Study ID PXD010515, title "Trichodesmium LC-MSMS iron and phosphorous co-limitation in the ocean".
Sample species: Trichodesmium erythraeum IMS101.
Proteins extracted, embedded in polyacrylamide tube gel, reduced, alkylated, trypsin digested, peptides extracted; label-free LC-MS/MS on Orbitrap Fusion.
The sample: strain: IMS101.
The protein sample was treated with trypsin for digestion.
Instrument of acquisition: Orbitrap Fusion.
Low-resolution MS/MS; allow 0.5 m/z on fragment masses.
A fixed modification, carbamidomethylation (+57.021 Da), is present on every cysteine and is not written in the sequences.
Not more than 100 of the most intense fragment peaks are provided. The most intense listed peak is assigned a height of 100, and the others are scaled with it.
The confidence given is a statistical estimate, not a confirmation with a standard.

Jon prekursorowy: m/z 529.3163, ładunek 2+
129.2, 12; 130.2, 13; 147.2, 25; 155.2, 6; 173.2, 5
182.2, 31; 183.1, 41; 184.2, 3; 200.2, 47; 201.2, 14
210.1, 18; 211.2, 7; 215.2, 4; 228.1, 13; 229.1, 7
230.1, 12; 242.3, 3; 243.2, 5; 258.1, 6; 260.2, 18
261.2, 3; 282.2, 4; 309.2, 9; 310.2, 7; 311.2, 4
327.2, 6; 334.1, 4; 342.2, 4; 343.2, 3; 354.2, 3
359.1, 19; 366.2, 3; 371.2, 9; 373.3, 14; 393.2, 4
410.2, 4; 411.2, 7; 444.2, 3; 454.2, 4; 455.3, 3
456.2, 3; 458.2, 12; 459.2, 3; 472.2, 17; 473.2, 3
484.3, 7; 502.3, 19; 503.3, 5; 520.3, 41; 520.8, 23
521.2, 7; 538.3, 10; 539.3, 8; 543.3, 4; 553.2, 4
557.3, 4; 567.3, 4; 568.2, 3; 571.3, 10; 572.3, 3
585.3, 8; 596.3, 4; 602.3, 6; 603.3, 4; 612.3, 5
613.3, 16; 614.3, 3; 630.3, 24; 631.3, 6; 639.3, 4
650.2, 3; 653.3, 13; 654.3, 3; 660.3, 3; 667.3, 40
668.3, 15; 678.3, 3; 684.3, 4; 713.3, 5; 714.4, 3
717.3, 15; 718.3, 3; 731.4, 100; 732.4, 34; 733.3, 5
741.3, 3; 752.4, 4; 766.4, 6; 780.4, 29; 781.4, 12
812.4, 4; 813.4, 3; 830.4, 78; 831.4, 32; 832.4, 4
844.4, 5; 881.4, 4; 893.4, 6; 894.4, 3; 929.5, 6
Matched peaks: 147.2 [y1]; 260.2 [y2]; 373.3 [y3]; 502.3 [y4]; 630.3 [y5]; 731.4 [y6]; 830.4 [y7]; 929.5 [y8]; 228.1 [b2]; 327.2 [b3]; 484.3 [y4-18]; 612.3 [y5-18]; 613.3 [y5-17]; 713.3 [y6-18]; 812.4 [y7-18]; 210.1 [b2-18]; 309.2 [b3-18]; 410.2 [b4-18]; 411.2 [b4-17]; 538.3 [b5-18]; 667.3 [b6-18]; 780.4 [b7-18]; 893.4 [b8-18]; 200.2 [a2]; 520.3 [prec-18^2]; 503.3 [y4 M+1]; 614.3 [y5-17 M+1]; 631.3 [y5 M+1]; 732.4 [y6 M+1]; 831.4 [y7 M+1]
Rank 1: QVVTQELLK 99%
Modifications: none; Formula: C47H84N12O15; Calculated mass: 1056.6179 Da; Mass error: +0.1 ppm; Bond coverage: 8 of 8; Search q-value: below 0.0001; Neutral mass: 1056.618 Da; Order not fixed by the main ion series: none